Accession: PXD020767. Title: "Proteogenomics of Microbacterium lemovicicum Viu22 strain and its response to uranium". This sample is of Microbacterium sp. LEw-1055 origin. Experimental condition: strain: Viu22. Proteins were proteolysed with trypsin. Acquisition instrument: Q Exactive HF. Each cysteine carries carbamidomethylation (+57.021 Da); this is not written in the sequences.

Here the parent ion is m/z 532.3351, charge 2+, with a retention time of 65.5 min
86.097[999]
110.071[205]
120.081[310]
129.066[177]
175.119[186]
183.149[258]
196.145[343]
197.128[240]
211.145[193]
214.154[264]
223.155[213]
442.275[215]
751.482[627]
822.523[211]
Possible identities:
- QIAPIVPAVR (0.90)
PTMs: none
Formula: C49H86N14O12
Monoisotopic mass: 1062.6550 Da
Precursor error: +0.6 ppm
Share of listed intensity explained: 72%
Bond coverage: 4 of 9
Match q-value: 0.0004
Ion assignments:
86.097 imm L/I
751.482 y7
214.154 a2
183.149 internal PI-CO
197.128 internal VP
442.275 y4
822.523 y8
211.145 internal PI
175.119 y1